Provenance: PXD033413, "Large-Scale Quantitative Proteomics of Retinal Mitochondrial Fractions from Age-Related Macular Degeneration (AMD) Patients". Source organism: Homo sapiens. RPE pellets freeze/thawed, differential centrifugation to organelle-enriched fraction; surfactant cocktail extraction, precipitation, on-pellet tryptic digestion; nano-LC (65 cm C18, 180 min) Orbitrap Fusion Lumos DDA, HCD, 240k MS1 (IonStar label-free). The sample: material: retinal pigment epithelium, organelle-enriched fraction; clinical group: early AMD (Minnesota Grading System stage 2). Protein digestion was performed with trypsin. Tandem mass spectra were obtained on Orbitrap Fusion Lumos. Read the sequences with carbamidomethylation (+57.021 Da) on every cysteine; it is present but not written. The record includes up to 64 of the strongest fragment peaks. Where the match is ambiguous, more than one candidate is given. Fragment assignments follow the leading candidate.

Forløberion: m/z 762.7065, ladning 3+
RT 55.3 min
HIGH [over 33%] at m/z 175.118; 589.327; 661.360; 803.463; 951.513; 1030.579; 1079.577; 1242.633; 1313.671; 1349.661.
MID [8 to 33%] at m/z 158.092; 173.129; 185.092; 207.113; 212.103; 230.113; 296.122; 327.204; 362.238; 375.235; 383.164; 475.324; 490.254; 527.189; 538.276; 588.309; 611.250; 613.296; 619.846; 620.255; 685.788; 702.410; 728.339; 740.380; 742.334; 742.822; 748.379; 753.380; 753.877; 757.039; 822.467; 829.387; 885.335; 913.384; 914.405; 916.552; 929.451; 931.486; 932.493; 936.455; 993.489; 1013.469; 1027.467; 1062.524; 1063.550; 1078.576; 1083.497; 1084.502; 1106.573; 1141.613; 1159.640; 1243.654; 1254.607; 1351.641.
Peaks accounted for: {"175.118": "y1 +R", "375.235": "y3 +IS", "490.254": "y4 +D", "589.327": "y5 +V", "702.410": "y6 +I", "803.463": "y7 +T", "916.552": "y8 +I", "1030.579": "y9 +N", "1159.640": "y10 +E", "885.335": "b7", "685.788": "b11 2+", "742.334": "b12 2+ +I", "158.092": "y1-NH3", "1141.613": "y10-H2O", "620.255": "b10-NH3 2+", "757.039": "precursor-NH3 3+"}
Candidates:
- M[+15.9949]ENHKS[+27.9949]NNKENITIVDISR (toss-up)
- [+27.9949]-M[+15.9949]ENHKSNNKENITIVDISR (long shot)
- M[+15.9949]ENHKSNNK[+27.9949]ENITIVDISR (long shot)
These differ only in where the modification sits.